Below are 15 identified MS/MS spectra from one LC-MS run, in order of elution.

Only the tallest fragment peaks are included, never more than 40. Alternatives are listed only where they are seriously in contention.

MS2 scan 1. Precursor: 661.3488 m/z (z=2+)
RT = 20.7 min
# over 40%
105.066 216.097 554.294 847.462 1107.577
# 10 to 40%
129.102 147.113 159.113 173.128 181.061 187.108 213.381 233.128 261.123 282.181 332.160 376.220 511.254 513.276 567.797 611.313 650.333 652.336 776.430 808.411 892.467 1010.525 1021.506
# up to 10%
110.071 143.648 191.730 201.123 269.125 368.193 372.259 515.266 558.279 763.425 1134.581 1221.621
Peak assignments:
147.113: y1+ +K
376.220: y3+ +TQ
513.276: y4+ +H
650.333: y5+ +H
763.425: y6+ +I
892.467: y7+ +E
1021.506: y8+ +E
511.254: y8++
1134.581: y9+ +I
567.797: y9++
1221.621: y10+ +S
611.313: y10++
187.108: b2+ +VS
558.279: b5+ +IEE
808.411: b7+ +IH
129.102: y1-H2O+
282.181: b3-H2O+
159.113: a2+
652.336: prec-NH3++
110.071: immonium H
Top hit: VSIEEIHHTQK via the M+1 peak (high, 99%)

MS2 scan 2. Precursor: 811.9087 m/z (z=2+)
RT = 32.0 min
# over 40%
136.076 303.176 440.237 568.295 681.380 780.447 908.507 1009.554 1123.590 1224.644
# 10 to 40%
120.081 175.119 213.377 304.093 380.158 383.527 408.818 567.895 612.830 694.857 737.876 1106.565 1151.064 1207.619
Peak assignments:
175.119: y1+ +R
303.176: y2+ +Q
440.237: y3+ +H
568.295: y4+ +Q
681.380: y5+ +L
780.447: y6+ +V
908.507: y7+ +Q
1009.554: y8+ +T
1123.590: y9+ +N
1224.644: y10+ +T
612.830: y10++
737.876: y12++ +SY
1106.565: y9-NH3+
1207.619: y10-NH3+
380.158: b3-H2O+
120.081: immonium F
136.076: immonium Y
Top hit: FSYTNTQVLQHQR via the M+1 peak (high, 99%)

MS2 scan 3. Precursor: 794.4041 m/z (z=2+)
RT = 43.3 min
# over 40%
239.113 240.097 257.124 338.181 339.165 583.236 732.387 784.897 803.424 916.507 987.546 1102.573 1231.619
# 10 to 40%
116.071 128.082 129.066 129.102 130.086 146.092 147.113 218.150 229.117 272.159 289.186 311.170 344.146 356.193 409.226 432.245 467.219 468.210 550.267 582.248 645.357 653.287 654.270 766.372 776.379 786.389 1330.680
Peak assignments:
147.113: y1+ +K
218.150: y2+ +A
289.186: y3+ +A
645.357: y7+
732.387: y8+ +S
803.424: y9+ +A
916.507: y10+ +L
987.546: y11+ +A
1102.573: y12+ +D
1231.619: y13+ +E
1330.680: y14+ +V
257.124: b2+ +QQ
356.193: b3+ +V
129.102: y1-H2O+
130.086: y1-NH3+
272.159: y3-NH3+
239.113: b2-H2O+
240.097: b2-NH3+
338.181: b3-H2O+
339.165: b3-NH3+
467.219: b4-H2O+
468.210: b4-NH3+
582.248: b5-H2O+
583.236: b5-NH3+
653.287: b6-H2O+
654.270: b6-NH3+
766.372: b7-H2O+
784.897: prec-H2O++
229.117: internal-VE
344.146: internal-VED
Top hit: QQVEDALASGGIEAAK via the M+1 peak (high, 99%)

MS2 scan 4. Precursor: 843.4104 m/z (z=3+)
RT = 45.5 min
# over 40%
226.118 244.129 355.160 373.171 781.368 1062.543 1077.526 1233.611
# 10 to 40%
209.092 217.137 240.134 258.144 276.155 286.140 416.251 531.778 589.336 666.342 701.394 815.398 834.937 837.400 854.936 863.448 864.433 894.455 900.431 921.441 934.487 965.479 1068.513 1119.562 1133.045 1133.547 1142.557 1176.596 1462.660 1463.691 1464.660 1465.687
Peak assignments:
276.155: y2+ +EK
666.342: y5+ +NYL
781.368: y6+ +D
894.455: y7+ +I
1062.543: y9+ +PA
531.778: y9++
1119.562: y10+ +G
1176.596: y11+ +G
1233.611: y12+ +G
1462.660: y14+ +ND
900.431: y17++ +HTV
1077.526: y21++
244.129: b2+ +DK
373.171: b3+ +E
864.433: b8+
965.479: b9+ +T
1464.660: b15+
258.144: y2-H2O+
1068.513: y21-H2O++
1133.045: y22-H2O++
1133.547: y22-NH3++
226.118: b2-H2O+
355.160: b3-H2O+
Top hit: DKEPSGIHTVNDGGGPAIDNYLEK via the M+2 peak (high, 99%)

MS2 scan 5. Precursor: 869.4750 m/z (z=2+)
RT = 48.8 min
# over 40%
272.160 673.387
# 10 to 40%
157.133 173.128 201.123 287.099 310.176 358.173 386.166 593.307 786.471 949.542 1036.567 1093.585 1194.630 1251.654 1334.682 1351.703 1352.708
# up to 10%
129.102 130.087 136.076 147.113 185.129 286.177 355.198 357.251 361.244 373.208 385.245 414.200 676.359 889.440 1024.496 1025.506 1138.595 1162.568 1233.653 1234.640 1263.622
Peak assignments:
147.113: y1+ +K
361.244: y3+ +TI
673.387: y6+ +PSQ
786.471: y7+ +I
949.542: y8+ +Y
1036.567: y9+ +S
1093.585: y10+ +G
1194.630: y11+ +T
1251.654: y12+ +G
1352.708: y13+ +T
201.123: b2+ +SI
272.160: b3+ +A
385.245: b4+ +I
129.102: y1-H2O+
130.087: y1-NH3+
1233.653: y12-H2O+
1234.640: y12-NH3+
1334.682: y13-H2O+
173.128: a2+
357.251: a4+
157.133: internal-IA-CO
185.129: internal-IA
286.177: internal-AIT
373.208: internal-ITGT
414.200: internal-PSQT
136.076: immonium Y
Top hit: SIAITGTGSYIPSQTIK via the M+1 peak (high, 99%)

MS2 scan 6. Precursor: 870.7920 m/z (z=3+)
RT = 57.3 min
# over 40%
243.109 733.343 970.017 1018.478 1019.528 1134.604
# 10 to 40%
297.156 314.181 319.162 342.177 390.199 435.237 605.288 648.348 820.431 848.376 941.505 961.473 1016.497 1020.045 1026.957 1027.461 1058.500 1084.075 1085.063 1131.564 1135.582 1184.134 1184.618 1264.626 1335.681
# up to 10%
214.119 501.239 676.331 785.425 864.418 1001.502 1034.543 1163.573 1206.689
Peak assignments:
319.162: y3+ +GDK
390.199: y4+ +A
605.288: y6+ +SQ
676.331: y7+ +A
733.343: y8+ +G
848.376: y9+ +D
1018.478: y11+ +GL
1131.564: y12+ +L
941.505: y19++
970.017: y20++ +G
1084.075: y22++ +EV
1134.604: y23++ +T
1184.134: y24++ +V
243.109: b3+ +GNA
342.177: b4+ +V
314.181: a4+
Top hit: GNAVTEVGPSRPISILGLDGASQAGDK via the M+1 peak (high, 99%)

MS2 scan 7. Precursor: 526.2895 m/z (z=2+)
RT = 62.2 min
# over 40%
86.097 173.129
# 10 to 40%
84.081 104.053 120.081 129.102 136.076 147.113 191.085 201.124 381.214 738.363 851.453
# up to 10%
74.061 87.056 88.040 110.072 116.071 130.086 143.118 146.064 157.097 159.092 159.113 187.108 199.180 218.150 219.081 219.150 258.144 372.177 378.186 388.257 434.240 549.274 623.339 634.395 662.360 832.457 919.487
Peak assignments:
147.113: y1+ +K
218.150: y2+ +A
381.214: y3+ +Y
623.339: y5+ +E(me)V
738.363: y6+ +D
851.453: y7+ +L
201.124: b2+ +SL
129.102: y1-H2O+
130.086: y1-NH3+
173.129: a2+
372.177: internal-LDE(me)
84.081: immonium K-NH3
86.097: immonium L/I
88.040: immonium D
136.076: immonium Y
Top hit: SLLDE(me)VYAK (fairly high, 85%)

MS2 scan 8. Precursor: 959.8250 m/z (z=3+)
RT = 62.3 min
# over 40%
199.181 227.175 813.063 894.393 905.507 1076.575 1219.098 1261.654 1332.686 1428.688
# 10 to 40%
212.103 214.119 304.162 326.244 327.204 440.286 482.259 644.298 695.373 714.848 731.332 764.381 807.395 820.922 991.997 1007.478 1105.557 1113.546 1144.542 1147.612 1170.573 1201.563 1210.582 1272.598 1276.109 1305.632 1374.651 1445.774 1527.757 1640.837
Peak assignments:
304.162: y2+ +ER
644.298: y5+ +PNE
731.332: y6+ +S
894.393: y7+ +Y
1007.478: y8+ +L
1144.542: y9+ +H
1201.563: y10+ +G
1272.598: y11+ +A
1428.688: y13+ +GV
714.848: y13++
1527.757: y14+ +V
764.381: y14++
1640.837: y15+ +I
820.922: y15++
991.997: y18++ +NEV
1113.546: y20++ +NE
1170.573: y21++ +N
1219.098: y22++ +P
1276.109: y23++ +N
227.175: b2+ +IL
326.244: b3+ +V
440.286: b4+ +N
1210.582: y22-NH3++
1332.686: b12-NH3+
199.181: a2+
212.103: internal-NP
214.119: internal-VN
327.204: internal-LVN
Top hit: ILVNPNNENEVIVGVAGHLYSPNEER via the M+1 peak (high, 99%)

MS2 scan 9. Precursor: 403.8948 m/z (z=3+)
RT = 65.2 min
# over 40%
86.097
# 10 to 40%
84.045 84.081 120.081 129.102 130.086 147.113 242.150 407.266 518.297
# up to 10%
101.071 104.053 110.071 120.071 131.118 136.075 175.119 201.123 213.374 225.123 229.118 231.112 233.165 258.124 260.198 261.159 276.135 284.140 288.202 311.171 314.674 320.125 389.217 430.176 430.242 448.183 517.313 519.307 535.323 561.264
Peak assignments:
147.113: y1+ +K
260.198: y2+ +I
407.266: y3+ +F
535.323: y4+ +Q
242.150: b2+ +IQ
389.217: b3+ +F
561.264: b5+ +GD
129.102: y1-H2O+
130.086: y1-NH3+
517.313: y4-H2O+
518.297: y4-NH3+
225.123: b2-NH3+
201.123: internal-DI-CO
229.118: internal-DI
233.165: internal-FI-CO
261.159: internal-FI
276.135: internal-QF
320.125: internal-FGD
448.183: internal-QFGD
84.045: immonium Q-NH3
84.081: immonium K-NH3
86.097: immonium L/I
101.071: immonium Q
120.081: immonium F
Top hit: IQFGDIQFIK via the M+1 peak (high, 99%)

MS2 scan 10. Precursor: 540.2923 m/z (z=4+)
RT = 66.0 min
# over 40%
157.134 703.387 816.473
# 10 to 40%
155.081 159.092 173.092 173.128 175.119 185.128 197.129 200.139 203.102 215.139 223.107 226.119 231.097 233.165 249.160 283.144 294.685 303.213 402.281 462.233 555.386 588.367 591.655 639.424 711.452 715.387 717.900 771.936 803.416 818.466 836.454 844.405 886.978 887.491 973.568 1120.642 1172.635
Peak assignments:
175.119: y1+ +R
303.213: y2+ +K
402.281: y3+ +V
588.367: y4+ +W
294.685: y4++
703.387: y5+ +D
816.473: y6+ +L
1172.635: y9+ +NEI
715.387: y11++ +EK
771.936: y12++ +I
836.454: y13++ +E
886.978: y14++ +T
591.655: y14+++
173.092: a2+
159.092: immonium W
Top hit: EAALTEIEKNEILDWVKR via the M+1 peak (high, 99%)

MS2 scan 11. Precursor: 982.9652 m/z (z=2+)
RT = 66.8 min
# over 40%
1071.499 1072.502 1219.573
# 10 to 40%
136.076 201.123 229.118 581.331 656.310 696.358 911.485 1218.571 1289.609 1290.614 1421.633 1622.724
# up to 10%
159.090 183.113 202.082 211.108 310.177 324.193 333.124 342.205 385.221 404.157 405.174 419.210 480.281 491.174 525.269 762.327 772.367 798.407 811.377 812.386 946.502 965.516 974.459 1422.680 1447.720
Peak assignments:
310.177: y2+ +YK
480.281: y4+ +GL
581.331: y5+ +T
696.358: y6+ +D
811.377: y7+ +D
974.459: y8+ +Y
1071.499: y9+ +P
1218.571: y10+ +F
1289.609: y11+ +A
229.118: b2+ +EV
342.205: b3+ +I
211.108: b2-H2O+
324.193: b3-H2O+
525.269: b5-H2O+
656.310: b6-H2O+
201.123: a2+
202.082: internal-SN
333.124: internal-SNM
136.076: immonium Y
812.386: y7+ M+1
1072.502: y9+ M+1
1219.573: y10+ M+1
1290.614: y11+ M+1
Top hit: EVISNMAFPYDDTGLYK via the M+2 peak (high, 99%)

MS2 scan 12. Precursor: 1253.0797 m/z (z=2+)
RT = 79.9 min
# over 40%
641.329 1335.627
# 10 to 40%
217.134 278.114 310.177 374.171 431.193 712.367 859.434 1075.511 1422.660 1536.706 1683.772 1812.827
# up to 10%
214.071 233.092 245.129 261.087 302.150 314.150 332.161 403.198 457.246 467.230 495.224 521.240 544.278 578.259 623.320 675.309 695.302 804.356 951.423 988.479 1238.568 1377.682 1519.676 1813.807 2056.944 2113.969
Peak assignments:
310.177: y2+ +YK
457.246: y3+ +F
544.278: y4+ +S
641.329: y5+ +P
712.367: y6+ +A
859.434: y7+ +F
988.479: y8+ +E
1075.511: y9+ +S
1238.568: y10+ +Y
1335.627: y11+ +P
1422.660: y12+ +S
1536.706: y13+ +N
1683.772: y14+ +F
1812.827: y15+ +E
2056.944: y17+ +PF
2113.969: y18+ +G
278.114: b2+ +YN
623.320: y5-H2O+
1519.676: y13-NH3+
261.087: b2-NH3+
374.171: b3-NH3+
431.193: b4-NH3+
675.309: b6-NH3+
804.356: b7-NH3+
951.423: b8-NH3+
217.134: internal-PF-CO
245.129: internal-PF
302.150: internal-GPF
314.150: internal-PSF-H2O
332.161: internal-PSF
403.198: internal-FAPS
495.224: internal-PSFY
521.240: internal-PFEF
695.302: internal-PYSEFA
Top hit: YNIGPFEFNSPYSEFAPSFYK via the M+1 peak (fairly high, 85%); YNLGPFEFNSPYSEFAPSFYK via the M+1 peak (very low, 15%)
These differ only by I and L, which have the same mass.

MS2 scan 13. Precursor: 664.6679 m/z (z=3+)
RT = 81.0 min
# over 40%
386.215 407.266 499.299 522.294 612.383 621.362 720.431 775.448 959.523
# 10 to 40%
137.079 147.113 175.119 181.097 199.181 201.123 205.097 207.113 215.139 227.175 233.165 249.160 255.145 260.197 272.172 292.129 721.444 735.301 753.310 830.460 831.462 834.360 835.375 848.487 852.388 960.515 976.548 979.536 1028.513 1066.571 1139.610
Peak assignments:
147.113: y1+ +K
260.197: y2+ +L
407.266: y3+ +F
522.294: y4+ +D
621.362: y5+ +V
720.431: y6+ +V
848.487: y7+ +Q
976.548: y8+ +Q
1139.610: y9+ +Y
205.097: b2+ +FG
852.388: b8+
831.462: y7-NH3+
959.523: y8-NH3+
292.129: internal-YQ
Top hit: FGFTGDQVYQQVVDFLK via the M+1 peak (high, 99%)

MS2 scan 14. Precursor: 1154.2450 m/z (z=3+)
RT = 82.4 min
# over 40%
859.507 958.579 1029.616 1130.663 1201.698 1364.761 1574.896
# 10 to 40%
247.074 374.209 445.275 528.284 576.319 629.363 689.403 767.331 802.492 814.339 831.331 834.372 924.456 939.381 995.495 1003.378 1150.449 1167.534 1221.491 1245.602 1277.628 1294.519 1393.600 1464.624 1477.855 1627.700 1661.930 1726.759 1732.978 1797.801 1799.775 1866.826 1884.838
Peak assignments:
445.275: y4+
576.319: y5+ +M
689.403: y6+ +L
802.492: y7+ +L
859.507: y8+ +G
958.579: y9+ +V
1029.616: y10+ +A
1130.663: y11+ +T
1201.698: y12+ +A
1364.761: y13+ +Y
1477.855: y14+ +L
1574.896: y15+ +P
1661.930: y16+ +S
1732.978: y17+ +A
924.456: b8+
995.495: b9+ +A
1167.534: b11+ +GD
1627.700: b15+
814.339: b15++
1726.759: b16+ +V
1797.801: b17+ +A
1884.838: b18+ +S
1866.826: b18-H2O+
374.209: internal-PLY
Top hit: IGYPNEHLAGDSDEEVASPLYATAVGLLMNAIK via the M+2 peak (high, 99%)

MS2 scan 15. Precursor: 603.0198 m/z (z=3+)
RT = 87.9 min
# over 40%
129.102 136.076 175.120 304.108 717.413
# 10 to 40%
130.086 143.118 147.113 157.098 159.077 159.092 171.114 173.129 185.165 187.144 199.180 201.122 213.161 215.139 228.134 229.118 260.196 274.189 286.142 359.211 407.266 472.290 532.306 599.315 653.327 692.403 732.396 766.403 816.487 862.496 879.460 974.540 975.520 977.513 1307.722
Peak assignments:
147.113: y1+ +K
260.196: y2+ +I
407.266: y3+ +F
692.403: y6+ +ADV
862.496: y8+ +GL
717.413: b7+
359.211: b7++
816.487: b8+ +V
129.102: y1-H2O+
130.086: y1-NH3+
Top hit: HRPVGLGVQGLADVFIK via the M+1 peak (fairly high, 90%)

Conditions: Organism: Maribacter sp. MAR_2009_72. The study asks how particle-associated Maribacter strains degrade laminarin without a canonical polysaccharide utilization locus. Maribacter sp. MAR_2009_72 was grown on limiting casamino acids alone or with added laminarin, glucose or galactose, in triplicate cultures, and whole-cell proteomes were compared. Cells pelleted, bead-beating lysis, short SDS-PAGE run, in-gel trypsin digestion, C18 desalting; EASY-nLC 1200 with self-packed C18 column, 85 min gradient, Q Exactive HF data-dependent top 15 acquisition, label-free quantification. The sample: strain: MAR_2009_72 (DSM 29384); material: cells; medium: HaHa_100V with 0.3 g/L casamino acids; treatment: galactose; dose: 2 g/L; time: harvest at OD600 0.25. The proteins were cleaved with trypsin. The measurements used Q Exactive HF as the mass spectrometer and HCD for fragmentation.